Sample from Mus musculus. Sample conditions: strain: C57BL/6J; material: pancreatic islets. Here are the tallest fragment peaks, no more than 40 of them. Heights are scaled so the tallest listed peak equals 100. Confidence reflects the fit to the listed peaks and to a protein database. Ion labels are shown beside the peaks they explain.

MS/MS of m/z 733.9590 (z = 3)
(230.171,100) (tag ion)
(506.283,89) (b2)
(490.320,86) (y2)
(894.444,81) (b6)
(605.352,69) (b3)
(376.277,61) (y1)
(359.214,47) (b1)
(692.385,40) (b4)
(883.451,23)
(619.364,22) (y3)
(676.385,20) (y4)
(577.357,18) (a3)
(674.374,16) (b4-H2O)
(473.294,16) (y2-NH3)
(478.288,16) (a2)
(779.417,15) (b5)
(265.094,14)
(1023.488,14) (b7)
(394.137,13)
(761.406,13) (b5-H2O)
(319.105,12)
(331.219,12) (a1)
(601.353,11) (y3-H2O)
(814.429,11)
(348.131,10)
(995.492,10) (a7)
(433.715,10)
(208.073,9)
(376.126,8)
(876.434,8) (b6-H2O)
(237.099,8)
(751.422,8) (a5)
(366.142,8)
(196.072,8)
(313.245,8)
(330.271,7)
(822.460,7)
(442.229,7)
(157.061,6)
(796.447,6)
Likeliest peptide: (+229.16)-EFVSSDES(+79.97)S(+79.97)S(+79.97)GENK(+229.16)
Conf.: 99%
PTMs: a TMT 6/10/11-plex tag on the N-terminus, phosphorylation on S8, phosphorylation on S9, phosphorylation on S10 and a TMT 6/10/11-plex tag on K14
Precursor error: +4.0 ppm
Bonds covered: 11 of 13
Residues the ladder does not order: none